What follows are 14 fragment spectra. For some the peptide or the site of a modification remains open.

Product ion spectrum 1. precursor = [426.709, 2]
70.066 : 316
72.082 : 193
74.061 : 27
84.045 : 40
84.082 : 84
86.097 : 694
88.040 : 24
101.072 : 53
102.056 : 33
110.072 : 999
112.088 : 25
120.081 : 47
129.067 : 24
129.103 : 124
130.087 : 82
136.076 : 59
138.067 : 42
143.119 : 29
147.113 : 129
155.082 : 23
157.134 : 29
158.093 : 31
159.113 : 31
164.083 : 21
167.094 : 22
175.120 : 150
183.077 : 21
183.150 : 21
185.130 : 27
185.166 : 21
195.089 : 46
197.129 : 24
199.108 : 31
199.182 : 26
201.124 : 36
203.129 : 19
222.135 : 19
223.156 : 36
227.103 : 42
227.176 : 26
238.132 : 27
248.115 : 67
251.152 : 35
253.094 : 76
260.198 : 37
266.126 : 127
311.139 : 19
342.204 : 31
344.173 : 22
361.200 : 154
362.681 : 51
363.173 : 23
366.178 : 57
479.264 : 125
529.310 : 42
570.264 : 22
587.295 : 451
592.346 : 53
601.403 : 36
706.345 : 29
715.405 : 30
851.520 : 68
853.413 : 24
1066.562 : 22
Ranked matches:
1. AGHPEWR [fairly confident]
Peak annotations:
70.07: P immonium
84.05: E-H2O immonium
101.07: a2
102.06: E immonium
110.07: H immonium
112.09: R-NH3 immonium
129.07: b2
158.09: y1-NH3
167.09: int. GH-CO
175.12: y1
195.09: int. GH
199.11: int. PE-CO
227.10: int. PE
238.13: a3
248.12: b3-H2O
266.13: b3
344.17: y2-NH3
361.20: y2
362.68: y5^2
570.26: y4-NH3
587.30: y4
706.35: y5-H2O

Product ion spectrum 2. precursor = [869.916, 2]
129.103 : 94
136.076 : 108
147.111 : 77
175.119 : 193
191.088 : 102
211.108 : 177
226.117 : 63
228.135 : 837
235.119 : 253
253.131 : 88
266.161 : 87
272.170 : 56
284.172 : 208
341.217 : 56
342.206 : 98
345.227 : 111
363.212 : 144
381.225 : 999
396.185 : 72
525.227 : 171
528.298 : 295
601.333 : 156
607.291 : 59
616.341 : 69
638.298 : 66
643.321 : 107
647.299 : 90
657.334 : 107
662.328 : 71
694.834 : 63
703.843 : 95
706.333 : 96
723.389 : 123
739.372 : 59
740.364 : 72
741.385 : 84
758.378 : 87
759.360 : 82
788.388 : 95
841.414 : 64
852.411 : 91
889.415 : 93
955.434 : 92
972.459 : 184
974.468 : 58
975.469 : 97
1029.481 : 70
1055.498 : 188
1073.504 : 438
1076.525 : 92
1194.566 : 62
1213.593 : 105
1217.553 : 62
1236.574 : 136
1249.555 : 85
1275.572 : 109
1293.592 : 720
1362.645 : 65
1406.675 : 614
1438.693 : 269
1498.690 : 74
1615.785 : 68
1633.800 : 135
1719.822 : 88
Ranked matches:
1. LADPQ(+0.98)HTWGDNNQIK picked at isotope +1 [tentative]
2. LADPQHTWGDNNQIK picked at isotope +2 [doubtful]
Either deamidation, or the instrument picked a heavier isotope.
Peak annotations (top candidate):
129.10: y1-H2O
147.11: y1
616.34: y5
788.39: y7
974.47: y8
975.47: y8 M+1
1194.57: y10-H2O

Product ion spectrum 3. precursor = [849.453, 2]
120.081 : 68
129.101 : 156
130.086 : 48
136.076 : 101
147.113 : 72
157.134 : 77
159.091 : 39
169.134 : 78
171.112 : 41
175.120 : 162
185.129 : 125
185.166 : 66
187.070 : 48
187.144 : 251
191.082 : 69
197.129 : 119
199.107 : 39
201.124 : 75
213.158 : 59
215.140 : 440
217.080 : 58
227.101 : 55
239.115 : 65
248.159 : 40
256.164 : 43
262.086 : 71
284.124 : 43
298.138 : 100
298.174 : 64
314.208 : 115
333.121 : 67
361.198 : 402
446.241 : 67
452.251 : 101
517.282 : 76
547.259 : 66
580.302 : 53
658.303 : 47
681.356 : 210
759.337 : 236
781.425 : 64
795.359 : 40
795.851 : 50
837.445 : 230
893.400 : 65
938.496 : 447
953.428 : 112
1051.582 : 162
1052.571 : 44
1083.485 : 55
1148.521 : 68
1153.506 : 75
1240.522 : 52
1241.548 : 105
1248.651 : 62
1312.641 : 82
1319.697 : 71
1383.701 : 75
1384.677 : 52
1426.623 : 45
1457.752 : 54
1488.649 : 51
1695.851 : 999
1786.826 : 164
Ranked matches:
1. TLVANM(+15.99)ITGVTQGFTK picked at isotope +1 [confident]
Peak annotations:
120.08: F immonium
129.10: y1-H2O
130.09: y1-NH3
147.11: y1
187.14: a2
197.13: b2-H2O
215.14: b2
248.16: y2
314.21: b3
333.12: int. ANM(+15.99)
452.25: y4
517.28: y10-H2O^2
580.30: y5
681.36: y6
837.45: y8
938.50: y9
1051.58: y10
1319.70: y13-CH4SO
1383.70: y13

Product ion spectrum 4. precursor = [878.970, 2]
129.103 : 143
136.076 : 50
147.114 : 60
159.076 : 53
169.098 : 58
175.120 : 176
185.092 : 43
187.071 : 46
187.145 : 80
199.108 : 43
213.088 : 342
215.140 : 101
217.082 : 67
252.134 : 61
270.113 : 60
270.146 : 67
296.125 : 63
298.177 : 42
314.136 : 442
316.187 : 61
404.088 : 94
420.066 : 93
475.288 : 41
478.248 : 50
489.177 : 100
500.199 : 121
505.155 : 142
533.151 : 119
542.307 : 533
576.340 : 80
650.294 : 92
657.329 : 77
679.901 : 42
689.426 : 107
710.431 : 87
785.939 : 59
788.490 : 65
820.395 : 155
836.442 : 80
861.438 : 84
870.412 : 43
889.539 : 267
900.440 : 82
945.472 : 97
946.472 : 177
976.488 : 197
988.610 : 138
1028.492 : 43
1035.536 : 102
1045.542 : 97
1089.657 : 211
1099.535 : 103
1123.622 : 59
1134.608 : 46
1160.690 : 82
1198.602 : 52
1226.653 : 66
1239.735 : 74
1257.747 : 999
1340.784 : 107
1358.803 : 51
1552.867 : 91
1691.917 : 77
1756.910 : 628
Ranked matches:
1. GEPDTPATVTVITSAGIK [confident]
Peak annotations:
129.10: y1-H2O
147.11: y1
159.08: a2
187.07: b2
252.13: int. TPA-H2O
270.15: int. TPA
296.13: int. PDT-H2O
314.14: int. PDT
475.29: y5
500.20: b5
576.34: y6
679.90: y14^2
689.43: y7
785.94: y16^2
788.49: y8
889.54: y9
988.61: y10
1089.66: y11
1160.69: y12
1239.74: y13-H2O
1257.75: y13
1340.78: y14-H2O
1358.80: y14
1552.87: y16-H2O

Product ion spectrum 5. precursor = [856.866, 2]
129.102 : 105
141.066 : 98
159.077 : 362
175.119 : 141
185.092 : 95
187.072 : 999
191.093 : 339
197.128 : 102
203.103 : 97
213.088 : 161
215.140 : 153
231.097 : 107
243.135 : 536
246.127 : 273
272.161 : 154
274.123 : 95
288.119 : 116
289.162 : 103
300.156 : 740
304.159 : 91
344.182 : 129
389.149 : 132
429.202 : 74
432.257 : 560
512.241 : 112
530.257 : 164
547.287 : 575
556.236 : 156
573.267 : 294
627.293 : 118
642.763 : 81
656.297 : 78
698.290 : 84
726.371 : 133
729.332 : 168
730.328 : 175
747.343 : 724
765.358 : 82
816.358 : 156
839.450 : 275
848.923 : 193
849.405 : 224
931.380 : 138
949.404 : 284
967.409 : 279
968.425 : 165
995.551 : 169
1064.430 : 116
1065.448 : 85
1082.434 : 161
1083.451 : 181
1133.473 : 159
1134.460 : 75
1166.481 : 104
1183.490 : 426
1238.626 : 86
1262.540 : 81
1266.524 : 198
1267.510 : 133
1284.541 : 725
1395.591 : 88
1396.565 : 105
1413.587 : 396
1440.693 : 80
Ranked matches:
1. GEIETTDSDW(+31.99)DREK [fairly confident]
Peak annotations:
129.10: y1-H2O
159.08: a2
185.09: int. TT-H2O
187.07: b2
203.10: int. TT
213.09: int. ET-H2O
215.14: int. EI-CO
231.10: int. ET
243.14: int. EI
272.16: a3
300.16: b3
344.18: int. IET
429.20: b4
432.26: y3
512.24: b5-H2O
530.26: y4-NH3
547.29: y4
642.76: y10^2
698.29: y11-H2O^2
747.34: y5-H2O
765.36: y5
949.40: y7-H2O
967.41: y7
1064.43: y8-H2O
1082.43: y8
1166.48: y9-NH3
1183.49: y9
1266.52: y10-H2O
1267.51: y10-NH3
1284.54: y10
1395.59: y11-H2O
1396.57: y11-NH3
1413.59: y11

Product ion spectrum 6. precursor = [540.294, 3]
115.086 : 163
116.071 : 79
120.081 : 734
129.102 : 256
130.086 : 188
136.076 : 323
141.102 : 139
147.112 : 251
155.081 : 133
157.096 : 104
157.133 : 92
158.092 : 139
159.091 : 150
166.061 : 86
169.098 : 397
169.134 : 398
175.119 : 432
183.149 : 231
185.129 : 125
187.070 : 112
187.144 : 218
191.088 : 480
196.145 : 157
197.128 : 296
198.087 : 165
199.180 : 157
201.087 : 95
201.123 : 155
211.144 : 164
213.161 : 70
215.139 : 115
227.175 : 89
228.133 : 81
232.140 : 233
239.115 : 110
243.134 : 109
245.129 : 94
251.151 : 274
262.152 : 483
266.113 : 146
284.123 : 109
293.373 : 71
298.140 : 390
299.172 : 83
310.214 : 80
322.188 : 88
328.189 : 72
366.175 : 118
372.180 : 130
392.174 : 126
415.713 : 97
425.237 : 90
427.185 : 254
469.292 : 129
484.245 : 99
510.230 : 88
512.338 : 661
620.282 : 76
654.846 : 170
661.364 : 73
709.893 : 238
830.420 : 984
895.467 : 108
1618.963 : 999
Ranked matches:
1. IPVLDLHPLIDC(+57.02)GR picked at isotope +1 [fairly confident]
Peak annotations:
158.09: y1-NH3
175.12: y1
183.15: a2
211.14: b2
232.14: y2
310.21: b3
328.19: int. VLD
366.18: int. DLH
392.17: y3
415.71: y7^2
484.25: y8^2
620.28: y5
654.85: y11^2
830.42: y7

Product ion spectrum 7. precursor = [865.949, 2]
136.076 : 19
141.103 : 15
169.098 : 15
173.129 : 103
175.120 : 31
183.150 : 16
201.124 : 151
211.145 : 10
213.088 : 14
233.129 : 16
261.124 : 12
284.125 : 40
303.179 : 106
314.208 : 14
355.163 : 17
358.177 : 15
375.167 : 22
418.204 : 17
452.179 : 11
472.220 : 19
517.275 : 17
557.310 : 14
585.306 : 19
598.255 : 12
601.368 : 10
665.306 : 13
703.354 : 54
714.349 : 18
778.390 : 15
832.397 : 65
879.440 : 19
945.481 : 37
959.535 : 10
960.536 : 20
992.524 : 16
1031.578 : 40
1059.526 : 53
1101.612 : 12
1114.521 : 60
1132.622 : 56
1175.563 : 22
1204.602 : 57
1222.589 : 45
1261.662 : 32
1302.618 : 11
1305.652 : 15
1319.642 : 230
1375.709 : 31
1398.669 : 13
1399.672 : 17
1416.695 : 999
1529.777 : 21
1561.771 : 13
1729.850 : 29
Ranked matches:
1. TVLPPYNIEWVDAGR picked at isotope +1 [confident]
Peak annotations:
136.08: Y immonium
173.13: a2
175.12: y1
183.15: int. LP-CO
201.12: b2
211.15: int. LP
233.13: int. PY-CO
261.12: int. PY
303.18: y3
314.21: b3
358.18: int. PPY
375.17: int. PYN
418.20: y4
472.22: int. PPYN
517.28: y5
585.31: int. PPYNI
703.35: y6
714.35: int. PPYNIE
832.40: y7
945.48: y8
1059.53: y9
1222.59: y10
1302.62: y11-NH3
1319.64: y11
1399.67: y12-NH3
1416.70: y12
1529.78: y13

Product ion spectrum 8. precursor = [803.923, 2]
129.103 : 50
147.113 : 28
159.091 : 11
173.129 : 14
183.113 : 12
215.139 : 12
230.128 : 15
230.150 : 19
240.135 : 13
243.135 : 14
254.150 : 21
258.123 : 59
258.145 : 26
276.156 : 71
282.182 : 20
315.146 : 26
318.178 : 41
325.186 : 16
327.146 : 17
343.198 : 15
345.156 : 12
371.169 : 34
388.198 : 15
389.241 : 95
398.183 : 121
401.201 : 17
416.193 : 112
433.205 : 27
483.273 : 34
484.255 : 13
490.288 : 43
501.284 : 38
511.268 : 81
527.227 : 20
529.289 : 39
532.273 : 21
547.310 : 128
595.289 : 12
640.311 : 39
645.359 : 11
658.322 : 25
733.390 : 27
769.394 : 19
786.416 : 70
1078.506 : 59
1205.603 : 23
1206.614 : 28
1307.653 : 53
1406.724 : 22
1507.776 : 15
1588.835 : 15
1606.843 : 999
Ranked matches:
1. VTVTKDDTTIVDGGGK picked at isotope +1 [fairly confident]
Peak annotations:
129.10: y1-H2O
147.11: y1
173.13: a2
183.11: b2-H2O
282.18: b3-H2O
318.18: y4
433.21: y5
532.27: y6
645.36: y7
1205.60: y12
1206.61: y12 M+1

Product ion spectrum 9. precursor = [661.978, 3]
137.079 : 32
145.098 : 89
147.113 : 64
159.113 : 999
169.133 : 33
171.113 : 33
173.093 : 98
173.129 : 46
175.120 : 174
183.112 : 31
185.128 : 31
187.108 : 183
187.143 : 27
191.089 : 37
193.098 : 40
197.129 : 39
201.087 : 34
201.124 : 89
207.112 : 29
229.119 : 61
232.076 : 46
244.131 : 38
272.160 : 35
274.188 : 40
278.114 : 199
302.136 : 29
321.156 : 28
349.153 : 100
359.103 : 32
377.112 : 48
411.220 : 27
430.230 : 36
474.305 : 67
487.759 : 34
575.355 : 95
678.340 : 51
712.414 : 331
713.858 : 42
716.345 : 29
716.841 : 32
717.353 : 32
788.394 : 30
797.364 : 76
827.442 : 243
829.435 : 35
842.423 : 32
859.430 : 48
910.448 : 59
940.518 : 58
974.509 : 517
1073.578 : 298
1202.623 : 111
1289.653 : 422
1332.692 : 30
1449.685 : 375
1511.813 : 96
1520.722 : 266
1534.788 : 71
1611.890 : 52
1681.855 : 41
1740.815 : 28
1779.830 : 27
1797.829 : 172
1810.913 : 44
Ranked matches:
1. SVGGYAC(+57.02)SEVFDHTSIVR [confident]
Peak annotations:
159.11: a2
173.13: int. SI-CO
175.12: y1
183.11: int. SI-H2O
187.11: b2
201.12: int. SI
229.12: int. EV
232.08: int. AC(+57.02)
244.13: b3
274.19: y2
278.11: int. GGY
349.15: int. GGYA
359.10: int. C(+57.02)SE-H2O
377.11: int. C(+57.02)SE
474.31: y4
487.76: y8^2
575.36: y5
712.41: y6
716.35: y12-H2O^2
716.84: y12-H2O^2 M+1
827.44: y7
974.51: y8
1073.58: y9
1202.62: y10
1289.65: y11
1449.69: y12
1520.72: y13
1740.82: y15
1779.83: y16-H2O
1797.83: y16

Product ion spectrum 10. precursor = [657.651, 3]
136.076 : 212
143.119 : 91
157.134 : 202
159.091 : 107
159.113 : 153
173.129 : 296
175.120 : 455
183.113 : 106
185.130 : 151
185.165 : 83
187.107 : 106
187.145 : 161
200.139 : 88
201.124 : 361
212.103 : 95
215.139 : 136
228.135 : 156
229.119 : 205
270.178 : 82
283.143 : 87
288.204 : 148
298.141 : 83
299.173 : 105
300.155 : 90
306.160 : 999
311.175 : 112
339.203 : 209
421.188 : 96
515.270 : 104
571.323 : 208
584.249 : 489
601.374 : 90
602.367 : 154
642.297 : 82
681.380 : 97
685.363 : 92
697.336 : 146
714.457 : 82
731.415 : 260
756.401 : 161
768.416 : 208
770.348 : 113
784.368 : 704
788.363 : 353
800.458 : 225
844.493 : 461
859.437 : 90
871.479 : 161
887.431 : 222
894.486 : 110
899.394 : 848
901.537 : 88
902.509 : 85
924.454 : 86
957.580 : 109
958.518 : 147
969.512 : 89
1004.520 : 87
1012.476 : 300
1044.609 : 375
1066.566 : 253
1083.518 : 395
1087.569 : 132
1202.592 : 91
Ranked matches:
1. VTGDVGMAGVAIDSIYDMR picked at isotope +1 [confident]
Peak annotations:
136.08: Y immonium
157.13: int. AI-CO
173.13: a2
175.12: y1
183.11: b2-H2O
185.13: int. AI
201.12: b2
228.14: int. AGV
229.12: int. ID
299.17: int. AGVA
300.16: int. AID
306.16: y2
421.19: y3
584.25: y4
642.30: b7-H2O
697.34: y5
770.35: b9-H2O
784.37: y6
788.36: b9
859.44: a10
887.43: b10
899.39: y7
1012.48: y8
1083.52: y9

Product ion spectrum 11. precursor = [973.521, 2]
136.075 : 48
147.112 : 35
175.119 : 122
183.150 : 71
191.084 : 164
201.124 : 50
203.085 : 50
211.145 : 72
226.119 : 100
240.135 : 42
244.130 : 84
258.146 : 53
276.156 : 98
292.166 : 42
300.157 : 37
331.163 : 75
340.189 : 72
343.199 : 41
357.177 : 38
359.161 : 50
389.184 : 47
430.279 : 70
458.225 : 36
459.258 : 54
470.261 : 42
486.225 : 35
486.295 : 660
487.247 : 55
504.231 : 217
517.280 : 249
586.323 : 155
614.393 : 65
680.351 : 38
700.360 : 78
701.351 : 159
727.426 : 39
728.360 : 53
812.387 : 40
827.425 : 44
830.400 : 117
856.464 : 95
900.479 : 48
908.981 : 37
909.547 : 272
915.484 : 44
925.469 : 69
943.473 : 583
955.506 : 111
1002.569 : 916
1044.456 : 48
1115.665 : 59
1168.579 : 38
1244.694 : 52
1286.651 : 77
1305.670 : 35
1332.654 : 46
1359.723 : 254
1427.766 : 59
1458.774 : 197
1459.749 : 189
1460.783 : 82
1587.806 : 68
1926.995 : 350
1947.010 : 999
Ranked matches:
1. KDSGVVDEIPGAYKPIEK picked at isotope +1 [confident]
Peak annotations:
136.08: Y immonium
147.11: y1
183.15: int. IP-CO
211.15: int. IP
226.12: b2-H2O
244.13: b2
258.15: y2-H2O
276.16: y2
292.17: int. YK
331.16: b3
340.19: int. EIP
343.20: int. SGVV
389.18: int. PGAY
459.26: a5
486.30: y4
487.25: b5
517.28: int. PGAYK
586.32: b6
614.39: y5
680.35: y12^2
701.35: b7
812.39: b8-H2O
830.40: b8
908.98: y17^2
915.48: a9
925.47: b9-H2O
943.47: b9
1002.57: y9
1115.67: y10
1168.58: b12
1244.69: y11
1359.72: y12
1458.77: y13
1459.75: b14

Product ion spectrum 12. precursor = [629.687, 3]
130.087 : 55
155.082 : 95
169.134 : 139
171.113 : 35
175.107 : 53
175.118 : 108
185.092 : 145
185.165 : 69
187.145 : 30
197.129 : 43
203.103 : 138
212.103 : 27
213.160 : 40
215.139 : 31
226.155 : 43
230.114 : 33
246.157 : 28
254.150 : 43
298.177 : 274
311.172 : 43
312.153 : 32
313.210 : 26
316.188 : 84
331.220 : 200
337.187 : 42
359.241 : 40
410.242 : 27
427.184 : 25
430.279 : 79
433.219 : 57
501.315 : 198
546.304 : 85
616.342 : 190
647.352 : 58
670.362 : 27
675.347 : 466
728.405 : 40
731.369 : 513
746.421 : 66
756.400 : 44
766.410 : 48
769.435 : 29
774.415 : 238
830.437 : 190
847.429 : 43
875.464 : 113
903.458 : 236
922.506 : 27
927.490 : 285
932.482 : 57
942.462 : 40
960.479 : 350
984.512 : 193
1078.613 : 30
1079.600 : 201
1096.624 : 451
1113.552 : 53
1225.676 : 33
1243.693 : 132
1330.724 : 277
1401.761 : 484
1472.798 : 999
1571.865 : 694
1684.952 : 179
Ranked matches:
1. TTIVAASFPGGVVLAGDRR [confident]
Peak annotations:
155.08: int. PG
171.11: int. VA
175.11: a2
175.12: y1
185.09: b2-H2O
185.17: int. IV-CO
187.15: int. TI-CO
197.13: int. TI-H2O
203.10: b2
212.10: int. PGG
213.16: int. IV
215.14: int. TI
230.11: int. AAS
298.18: b3-H2O
311.17: int. PGGV
313.21: y2-H2O
316.19: b3
331.22: y2
410.24: int. PGGVV
670.36: y6-NH3
769.44: y7-NH3
927.49: b10-H2O
984.51: b11-H2O
1078.61: y11-H2O
1079.60: y11-NH3
1096.62: y11
1225.68: y12-H2O
1243.69: y12
1330.72: y13
1401.76: y14
1472.80: y15
1571.87: y16
1684.95: y17

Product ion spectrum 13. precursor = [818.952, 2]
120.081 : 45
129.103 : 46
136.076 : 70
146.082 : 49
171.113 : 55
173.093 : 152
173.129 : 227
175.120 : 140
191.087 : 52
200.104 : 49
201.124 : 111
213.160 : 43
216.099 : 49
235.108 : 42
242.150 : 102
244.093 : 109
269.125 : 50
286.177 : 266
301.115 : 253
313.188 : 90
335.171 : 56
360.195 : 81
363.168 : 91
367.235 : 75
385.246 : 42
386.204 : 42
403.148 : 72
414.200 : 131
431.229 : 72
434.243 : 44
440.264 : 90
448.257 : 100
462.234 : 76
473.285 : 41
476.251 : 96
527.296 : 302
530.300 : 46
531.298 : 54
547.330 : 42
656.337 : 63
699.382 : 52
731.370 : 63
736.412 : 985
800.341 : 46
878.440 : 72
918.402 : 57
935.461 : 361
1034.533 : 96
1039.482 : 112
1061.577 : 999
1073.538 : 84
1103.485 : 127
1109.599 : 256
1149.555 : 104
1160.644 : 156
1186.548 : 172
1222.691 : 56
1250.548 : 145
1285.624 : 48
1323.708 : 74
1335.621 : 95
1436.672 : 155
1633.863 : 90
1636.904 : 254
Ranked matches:
1. LGAAYVPLDPQAPPAR picked at isotope +1 [fairly confident]
Peak annotations:
136.08: Y immonium
171.11: b2
175.12: y1
200.10: int. GAA
242.15: b3
313.19: b4
360.20: int. YVP
363.17: int. GAAY
431.23: int. AYVP
440.26: y4
448.26: a5
476.25: b5
736.41: y7
1061.58: y10
1160.64: y11
1323.71: y12

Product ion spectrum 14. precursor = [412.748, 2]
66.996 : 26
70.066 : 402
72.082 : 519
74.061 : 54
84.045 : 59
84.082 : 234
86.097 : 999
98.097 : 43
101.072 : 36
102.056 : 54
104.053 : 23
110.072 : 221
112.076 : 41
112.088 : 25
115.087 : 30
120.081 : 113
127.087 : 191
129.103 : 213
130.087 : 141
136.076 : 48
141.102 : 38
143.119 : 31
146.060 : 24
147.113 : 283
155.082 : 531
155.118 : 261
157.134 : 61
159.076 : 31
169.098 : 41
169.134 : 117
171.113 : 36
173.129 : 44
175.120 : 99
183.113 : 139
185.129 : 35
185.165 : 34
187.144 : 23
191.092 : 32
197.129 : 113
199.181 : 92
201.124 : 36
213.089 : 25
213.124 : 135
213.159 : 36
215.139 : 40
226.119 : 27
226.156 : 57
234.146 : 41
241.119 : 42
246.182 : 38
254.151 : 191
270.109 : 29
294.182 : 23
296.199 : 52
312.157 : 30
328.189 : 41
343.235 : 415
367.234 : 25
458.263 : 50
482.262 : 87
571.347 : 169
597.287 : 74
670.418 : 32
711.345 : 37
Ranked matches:
1. (+26.02)-AGVIDPVK [fairly confident]
Peak annotations:
70.07: P immonium
72.08: V immonium
84.08: K-NH3 immonium
86.10: L/I immonium
127.09: a2
129.10: y1-H2O
130.09: y1-NH3
147.11: y1
155.08: b2
169.13: int. PV-CO
185.17: int. VI-CO
197.13: int. PV
213.09: int. DP
213.16: int. VI
226.16: a3
246.18: y2
254.15: b3
312.16: int. DPV
328.19: int. VID
343.24: y3
367.23: b4
458.26: y4
482.26: b5
571.35: y5
670.42: y6

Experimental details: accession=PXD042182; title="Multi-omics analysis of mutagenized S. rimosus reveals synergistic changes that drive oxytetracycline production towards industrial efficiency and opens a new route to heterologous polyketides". Species sampled: Streptomyces rimosus subsp. rimosus. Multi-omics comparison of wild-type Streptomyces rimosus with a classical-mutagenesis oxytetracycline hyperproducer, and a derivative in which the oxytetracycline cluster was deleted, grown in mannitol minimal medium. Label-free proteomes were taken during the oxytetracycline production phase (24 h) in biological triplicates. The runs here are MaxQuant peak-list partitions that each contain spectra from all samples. The peptides result from digestion with trypsin. The mass spectrometer was Q Exactive HF. Fragments with a clear isotope pattern were recalculated as singly charged ions.